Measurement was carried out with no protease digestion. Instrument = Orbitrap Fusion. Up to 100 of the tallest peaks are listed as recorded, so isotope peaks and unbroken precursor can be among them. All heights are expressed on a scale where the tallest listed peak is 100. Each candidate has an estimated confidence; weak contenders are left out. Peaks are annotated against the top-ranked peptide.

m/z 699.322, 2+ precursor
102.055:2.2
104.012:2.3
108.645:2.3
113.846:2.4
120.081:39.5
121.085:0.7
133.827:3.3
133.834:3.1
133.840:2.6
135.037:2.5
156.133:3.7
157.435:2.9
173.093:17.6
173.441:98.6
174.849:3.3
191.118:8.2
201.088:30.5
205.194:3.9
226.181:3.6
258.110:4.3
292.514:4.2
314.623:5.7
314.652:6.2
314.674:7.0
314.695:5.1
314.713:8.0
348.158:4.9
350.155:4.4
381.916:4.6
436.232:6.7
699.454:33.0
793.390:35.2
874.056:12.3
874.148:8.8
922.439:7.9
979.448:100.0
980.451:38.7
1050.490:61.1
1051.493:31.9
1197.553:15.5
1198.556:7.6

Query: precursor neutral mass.
Multiplying (m/z − 1.00728) by 2 gives a neutral mass of 1396.629 Da.

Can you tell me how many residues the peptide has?
12 residues long.

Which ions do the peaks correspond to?
ion	m/z
Imm-E	102.055
Imm-F	120.081
Imm-F isotope	121.085
a2	173.093
b2	201.088
int. AGE	258.110
b3	348.158
y3	436.232
y6	793.390
y7	922.439
y8	979.448
y8 isotope	980.451
y9	1050.490
y9 isotope	1051.493
y10	1197.553
y10 isotope	1198.556

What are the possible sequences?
{"AEFAGEEEVNRF": "almost certain"}

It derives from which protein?
Trinucleotide repeat-containing gene 6C protein (TNRC6C, Q9HCJ0), residues 1827 to 1838.

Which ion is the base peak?
m/z 979.448 is due to y8, that is, the last 8 residues (GEEEVNRF), charge 1+.

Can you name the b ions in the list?
b2 and b3.

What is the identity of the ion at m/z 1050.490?
The ion y9 gives the peak at m/z 1050.490; it corresponds to the last 9 residues (AGEEEVNRF), charge 1+.